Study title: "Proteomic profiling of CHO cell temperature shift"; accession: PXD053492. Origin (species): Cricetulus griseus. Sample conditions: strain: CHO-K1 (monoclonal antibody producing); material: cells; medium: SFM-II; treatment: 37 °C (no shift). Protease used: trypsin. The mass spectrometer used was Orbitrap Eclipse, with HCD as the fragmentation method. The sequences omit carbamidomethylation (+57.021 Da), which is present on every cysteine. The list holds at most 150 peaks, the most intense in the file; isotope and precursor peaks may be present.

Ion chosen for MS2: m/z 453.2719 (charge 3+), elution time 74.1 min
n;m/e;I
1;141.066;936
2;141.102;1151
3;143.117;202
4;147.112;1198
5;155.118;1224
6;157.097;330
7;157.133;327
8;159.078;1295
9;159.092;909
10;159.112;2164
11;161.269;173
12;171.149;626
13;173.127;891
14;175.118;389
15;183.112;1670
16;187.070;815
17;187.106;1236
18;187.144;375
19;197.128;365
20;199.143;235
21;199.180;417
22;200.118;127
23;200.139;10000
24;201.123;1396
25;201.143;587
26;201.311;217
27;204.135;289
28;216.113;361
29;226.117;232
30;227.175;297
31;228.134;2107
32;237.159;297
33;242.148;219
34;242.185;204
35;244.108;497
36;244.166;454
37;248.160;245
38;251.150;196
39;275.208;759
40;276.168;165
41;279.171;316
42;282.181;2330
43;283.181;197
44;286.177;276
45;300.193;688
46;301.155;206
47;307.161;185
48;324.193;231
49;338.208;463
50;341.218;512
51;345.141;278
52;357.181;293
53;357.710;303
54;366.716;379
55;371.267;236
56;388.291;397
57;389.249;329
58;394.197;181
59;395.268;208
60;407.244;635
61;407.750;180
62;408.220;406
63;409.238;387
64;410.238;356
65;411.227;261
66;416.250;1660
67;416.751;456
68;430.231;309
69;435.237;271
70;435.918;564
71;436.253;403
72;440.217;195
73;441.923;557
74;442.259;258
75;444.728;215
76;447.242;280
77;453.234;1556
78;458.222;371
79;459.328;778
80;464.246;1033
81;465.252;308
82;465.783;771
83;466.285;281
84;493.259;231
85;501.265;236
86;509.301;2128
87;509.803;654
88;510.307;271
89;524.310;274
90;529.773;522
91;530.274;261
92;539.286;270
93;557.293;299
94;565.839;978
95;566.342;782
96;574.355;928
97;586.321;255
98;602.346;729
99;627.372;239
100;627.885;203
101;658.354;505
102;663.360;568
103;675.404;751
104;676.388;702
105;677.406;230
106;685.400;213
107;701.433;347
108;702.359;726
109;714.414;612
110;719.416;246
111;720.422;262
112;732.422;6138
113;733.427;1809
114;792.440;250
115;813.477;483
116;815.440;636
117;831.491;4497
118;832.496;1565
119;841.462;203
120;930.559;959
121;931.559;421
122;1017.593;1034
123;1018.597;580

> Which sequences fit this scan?
NILSVVGTDALKK
Estimated probability: 99%
Alternatives: none

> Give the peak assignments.
200.14 a2, 732.42 y7, 831.49 y8, 282.18 int LSV-H2O, 159.11 int SV-CO, 509.30 y10++, 228.13 b2, 733.43 y7 M+1, 183.11 int LS-H2O, 416.25 y8++, 832.50 y8 M+1, 201.12 int LS, 159.08 int GT, 187.11 int SV, 147.11 y1, 1017.59 y10, 565.84 y11++, 930.56 y9, 141.07 int GT-H2O, 574.36 y5, 173.13 int LS-CO, 187.07 int DA, 566.34 y11++ M+1, 459.33 y4, 465.78 y9++, 275.21 y2, 675.40 y6, 300.19 int LSV, 509.80 y10++ M+1, 407.24 y8-H2O++, 171.15 int VV-CO, 714.41 y7-H2O, 201.14 a2 M+1, 1018.60 y10 M+1, 341.22 b3, 813.48 y8-H2O, 338.21 y6++, 416.75 y8++ M+1, 931.56 y9 M+1, 199.18 int IL-CO, 388.29 y3, 366.72 y7++, 157.10 int VG, 279.17 y5-NH3++, 357.71 y7-H2O++, 227.18 int IL, 466.29 y9++ M+1, 345.14 int GTDA, 286.18 int SVV, 510.31 y10++ M+2, 411.23 b4-NH3, 371.27 y3-NH3, 199.14 int VV, 324.19 b3-NH3, 242.19 int LK, 283.18 int LSV-H2O M+1, 407.75 y8-H2O++ M+1